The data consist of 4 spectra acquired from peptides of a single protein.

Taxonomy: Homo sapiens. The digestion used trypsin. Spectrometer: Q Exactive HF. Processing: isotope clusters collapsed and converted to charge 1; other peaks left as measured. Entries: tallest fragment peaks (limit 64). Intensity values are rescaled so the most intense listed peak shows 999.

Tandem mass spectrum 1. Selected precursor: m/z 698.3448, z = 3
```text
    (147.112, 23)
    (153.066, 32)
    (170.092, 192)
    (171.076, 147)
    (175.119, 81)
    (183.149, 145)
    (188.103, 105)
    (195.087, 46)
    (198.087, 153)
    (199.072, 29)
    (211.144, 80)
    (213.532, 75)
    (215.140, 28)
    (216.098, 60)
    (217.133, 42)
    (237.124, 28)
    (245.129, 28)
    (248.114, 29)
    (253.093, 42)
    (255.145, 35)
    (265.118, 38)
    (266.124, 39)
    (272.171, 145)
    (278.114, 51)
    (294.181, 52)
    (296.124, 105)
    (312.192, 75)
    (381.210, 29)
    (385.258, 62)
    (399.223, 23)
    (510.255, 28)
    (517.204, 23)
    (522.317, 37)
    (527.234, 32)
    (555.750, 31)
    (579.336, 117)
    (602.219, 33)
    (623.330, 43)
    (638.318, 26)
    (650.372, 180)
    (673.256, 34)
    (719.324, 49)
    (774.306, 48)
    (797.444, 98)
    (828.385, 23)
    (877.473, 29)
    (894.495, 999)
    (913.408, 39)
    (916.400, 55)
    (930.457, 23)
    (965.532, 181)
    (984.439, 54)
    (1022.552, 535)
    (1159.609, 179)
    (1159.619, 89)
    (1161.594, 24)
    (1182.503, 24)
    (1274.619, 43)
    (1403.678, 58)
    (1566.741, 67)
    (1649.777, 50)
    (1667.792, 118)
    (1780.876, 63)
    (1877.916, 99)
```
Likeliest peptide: QSPLTYEDHGAPFAGHLPR [near certain, 99%]
Peaks accounted for:
m/z 894.50: y8
m/z 1022.55: y10
m/z 965.53: y9
m/z 650.37: y6
m/z 1159.61: y11
m/z 198.09: b2-H2O
m/z 272.17: y2
m/z 183.15: internal PL-CO
m/z 1667.79: y15
m/z 579.34: y5
m/z 188.10: a2
m/z 296.12: b3-NH3
m/z 1877.92: y17
m/z 797.44: y7
m/z 175.12: y1
m/z 211.14: internal PL
m/z 312.19: internal PLT
m/z 1566.74: y14
m/z 1780.88: y16
m/z 385.26: y3
m/z 216.10: b2
m/z 1403.68: y13
m/z 916.40: b8-H2O
m/z 294.18: internal PLT-H2O
m/z 1649.78: y15-H2O
m/z 719.32: internal PLTYED
m/z 195.09: internal HG
m/z 623.33: internal PFAGHL
m/z 217.13: internal PF-CO
m/z 253.09: internal DH
m/z 266.12: internal HGA
m/z 265.12: internal TY
m/z 522.32: y4
m/z 255.15: y2-NH3
m/z 527.23: b9-H2O^2+
m/z 555.75: b10-H2O^2+
m/z 877.47: y8-NH3
m/z 199.07: b2-NH3
m/z 215.14: internal LT
m/z 510.26: b5-NH3
m/z 245.13: internal PF
m/z 237.12: internal TY-CO
m/z 1182.50: b11-NH3
m/z 930.46: y17-H2O^2+
m/z 399.22: y7^2+

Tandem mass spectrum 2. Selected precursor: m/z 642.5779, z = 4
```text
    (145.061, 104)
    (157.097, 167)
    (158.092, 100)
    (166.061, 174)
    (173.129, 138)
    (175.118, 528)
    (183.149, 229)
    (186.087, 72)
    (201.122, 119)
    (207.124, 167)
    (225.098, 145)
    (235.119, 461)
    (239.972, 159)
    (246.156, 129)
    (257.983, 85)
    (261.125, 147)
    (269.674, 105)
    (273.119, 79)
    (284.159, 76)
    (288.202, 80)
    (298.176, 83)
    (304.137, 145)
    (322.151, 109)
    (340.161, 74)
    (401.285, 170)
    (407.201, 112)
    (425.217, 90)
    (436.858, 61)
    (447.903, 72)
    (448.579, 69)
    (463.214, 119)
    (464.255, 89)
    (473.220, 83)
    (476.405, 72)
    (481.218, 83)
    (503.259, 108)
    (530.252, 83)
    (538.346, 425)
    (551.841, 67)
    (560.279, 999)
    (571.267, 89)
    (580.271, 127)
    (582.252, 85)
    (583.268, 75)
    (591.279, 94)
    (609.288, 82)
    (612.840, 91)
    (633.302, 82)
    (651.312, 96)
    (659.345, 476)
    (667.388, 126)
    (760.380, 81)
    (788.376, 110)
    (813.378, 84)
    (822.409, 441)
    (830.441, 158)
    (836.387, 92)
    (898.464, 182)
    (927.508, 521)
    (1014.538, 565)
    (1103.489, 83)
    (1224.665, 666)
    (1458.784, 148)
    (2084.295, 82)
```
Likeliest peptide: SPHSTVPEHHPHPISPYEHLLR [near certain, 99%]
Peaks accounted for:
m/z 1224.67: y10
m/z 1014.54: y8
m/z 175.12: y1
m/z 927.51: y7
m/z 538.35: y4
m/z 401.29: y3
m/z 157.10: a2
m/z 830.44: y6
m/z 1458.78: y12
m/z 304.14: b3-H2O
m/z 667.39: y5
m/z 322.15: b3
m/z 269.67: y4^2+
m/z 158.09: y1-NH3
m/z 591.28: b6-H2O
m/z 612.84: y10^2+
m/z 425.22: internal HSTV
m/z 464.26: y7^2+
m/z 298.18: internal TVP
m/z 609.29: b6
m/z 288.20: y2

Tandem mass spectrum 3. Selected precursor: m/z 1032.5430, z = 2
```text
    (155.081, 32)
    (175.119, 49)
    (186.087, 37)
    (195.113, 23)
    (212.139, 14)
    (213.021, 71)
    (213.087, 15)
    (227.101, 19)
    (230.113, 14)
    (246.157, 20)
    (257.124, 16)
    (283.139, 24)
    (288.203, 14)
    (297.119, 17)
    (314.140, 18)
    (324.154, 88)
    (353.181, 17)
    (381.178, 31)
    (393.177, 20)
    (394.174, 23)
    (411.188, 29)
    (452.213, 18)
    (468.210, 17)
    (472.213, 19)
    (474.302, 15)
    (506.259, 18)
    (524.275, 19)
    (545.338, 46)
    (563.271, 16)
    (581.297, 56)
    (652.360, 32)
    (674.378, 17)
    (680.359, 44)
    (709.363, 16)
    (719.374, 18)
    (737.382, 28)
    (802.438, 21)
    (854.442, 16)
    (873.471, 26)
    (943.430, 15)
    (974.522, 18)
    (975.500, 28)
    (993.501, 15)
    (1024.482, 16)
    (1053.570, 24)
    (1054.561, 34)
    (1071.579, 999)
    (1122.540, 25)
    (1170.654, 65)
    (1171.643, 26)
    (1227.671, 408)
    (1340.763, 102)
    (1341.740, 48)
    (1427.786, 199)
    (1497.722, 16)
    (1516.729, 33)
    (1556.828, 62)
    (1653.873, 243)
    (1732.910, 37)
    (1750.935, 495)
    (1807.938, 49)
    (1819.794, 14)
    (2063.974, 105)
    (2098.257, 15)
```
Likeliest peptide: GQAGPPESLGVPTAQEASVLR [near certain, 99%]
Peaks accounted for:
m/z 1071.58: y10
m/z 1750.94: y17
m/z 1227.67: y12
m/z 1653.87: y16
m/z 1427.79: y14
m/z 1340.76: y13
m/z 324.15: internal PPE
m/z 1170.65: y11
m/z 1556.83: y15
m/z 581.30: internal PPESLG
m/z 175.12: y1
m/z 1807.94: y18
m/z 545.34: y5
m/z 1732.91: y17-H2O
m/z 186.09: b2
m/z 1054.56: y10-NH3
m/z 155.08: internal GP
m/z 381.18: internal GPPE
m/z 411.19: internal PPES
m/z 975.50: b11-H2O
m/z 873.47: y8
m/z 1053.57: y10-H2O
m/z 195.11: internal PP
m/z 394.17: b5-NH3
m/z 802.44: y7
m/z 524.28: internal PPESL
m/z 227.10: internal PE
m/z 314.14: b4
m/z 974.52: y9
m/z 674.38: y6
m/z 297.12: b4-NH3
m/z 257.12: b3
m/z 993.50: b11
m/z 474.30: y4
m/z 288.20: y2

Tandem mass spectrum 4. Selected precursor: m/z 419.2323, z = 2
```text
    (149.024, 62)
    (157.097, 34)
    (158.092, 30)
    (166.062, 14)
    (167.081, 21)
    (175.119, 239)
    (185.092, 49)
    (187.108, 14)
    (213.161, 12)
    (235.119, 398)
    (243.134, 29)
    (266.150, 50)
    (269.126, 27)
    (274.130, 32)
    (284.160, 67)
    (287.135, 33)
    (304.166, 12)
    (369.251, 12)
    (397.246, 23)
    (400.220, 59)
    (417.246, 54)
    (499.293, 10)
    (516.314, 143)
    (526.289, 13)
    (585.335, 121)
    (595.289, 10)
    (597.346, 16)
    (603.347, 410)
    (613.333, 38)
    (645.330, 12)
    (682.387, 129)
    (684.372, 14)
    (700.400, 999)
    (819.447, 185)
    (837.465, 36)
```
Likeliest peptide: HPSVLER [near certain, 99%]
Peaks accounted for:
m/z 700.40: y6
m/z 603.35: y5
m/z 235.12: b2
m/z 175.12: y1
m/z 516.31: y4
m/z 682.39: y6-H2O
m/z 585.34: y5-H2O
m/z 284.16: internal PSV
m/z 400.22: y3-NH3
m/z 417.25: y3
m/z 266.15: internal PSV-H2O
m/z 185.09: internal PS
m/z 157.10: internal PS-CO
m/z 287.14: y2-NH3
m/z 158.09: y1-NH3
m/z 243.13: internal LE
m/z 397.25: internal PSVL
m/z 167.08: internal PS-H2O
m/z 187.11: internal SV
m/z 526.29: internal PSVLE
m/z 304.17: y2
m/z 645.33: b6-H2O
m/z 213.16: internal VL
m/z 499.29: y4-NH3

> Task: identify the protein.
Nuclear receptor corepressor 2 (NCOR2, Q9Y618).